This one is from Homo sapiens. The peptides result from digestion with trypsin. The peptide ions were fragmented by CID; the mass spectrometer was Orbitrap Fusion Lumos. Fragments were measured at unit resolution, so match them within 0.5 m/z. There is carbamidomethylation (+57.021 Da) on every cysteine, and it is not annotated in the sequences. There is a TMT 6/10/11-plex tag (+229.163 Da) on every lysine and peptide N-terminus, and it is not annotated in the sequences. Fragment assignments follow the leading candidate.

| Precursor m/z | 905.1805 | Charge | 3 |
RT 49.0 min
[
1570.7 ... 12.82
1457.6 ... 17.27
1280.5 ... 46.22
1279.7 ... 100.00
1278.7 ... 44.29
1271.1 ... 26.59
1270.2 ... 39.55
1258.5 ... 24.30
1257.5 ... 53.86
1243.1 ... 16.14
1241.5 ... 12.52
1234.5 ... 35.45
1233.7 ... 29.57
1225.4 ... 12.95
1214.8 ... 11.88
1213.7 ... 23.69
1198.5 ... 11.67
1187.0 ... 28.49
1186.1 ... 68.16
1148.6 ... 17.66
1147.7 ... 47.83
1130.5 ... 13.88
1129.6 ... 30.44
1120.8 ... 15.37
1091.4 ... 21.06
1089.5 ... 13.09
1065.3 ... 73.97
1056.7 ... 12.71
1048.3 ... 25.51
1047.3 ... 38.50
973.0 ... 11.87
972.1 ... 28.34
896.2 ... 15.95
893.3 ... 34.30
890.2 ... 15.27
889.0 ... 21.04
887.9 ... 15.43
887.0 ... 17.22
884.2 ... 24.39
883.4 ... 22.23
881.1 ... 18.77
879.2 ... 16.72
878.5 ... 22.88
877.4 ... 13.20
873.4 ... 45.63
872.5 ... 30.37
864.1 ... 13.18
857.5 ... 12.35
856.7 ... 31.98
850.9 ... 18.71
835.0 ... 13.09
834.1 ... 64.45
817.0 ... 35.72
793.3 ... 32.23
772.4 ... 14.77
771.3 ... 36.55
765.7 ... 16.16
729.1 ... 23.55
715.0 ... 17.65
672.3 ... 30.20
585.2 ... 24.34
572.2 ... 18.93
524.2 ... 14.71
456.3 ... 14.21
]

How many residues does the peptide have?
Residues: 22.

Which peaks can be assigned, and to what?
1047.3 is y9, 524.2 is y9++, 1257.5 is y11 +PL, 1457.6 is y13 +SL, 1570.7 is y14 +I, 864.1 is y15++ +R, 972.1 is y17++ +ES, 1065.3 is y19++ +GE, 1129.6 is y20++ +E, 1186.1 is y21++ +L, 456.3 is b2 +LL, 771.3 is b5 +EGE, 572.2 is b8++ +ESR, 672.3 is b10++ +IS, 834.1 is b13++ +LPL, 1056.7 is b17++, 1213.7 is b20++ +SLN, 1270.2 is b21++ +L, 873.4 is b14-H2O++, 1147.7 is b19-H2O++, 585.2 is b3 or y5-NH3, 772.4 is b5 M+1, 1048.3 is y9 M+1, 1258.5 is y11 M+1

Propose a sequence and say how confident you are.
LLEGEESRISLPLPNFSSLNLR
Match confidence: 99%

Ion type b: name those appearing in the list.
b2, b5, b8, b10, b13, b17, b20 and b21.

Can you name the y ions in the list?
y9, y11, y13, y14, y15, y17, y19, y20 and y21.

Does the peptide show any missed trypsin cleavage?
Missed cleavages: 1; C-terminal to R8.

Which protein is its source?
Vimentin (VIM, P08670), residues 403 to 424.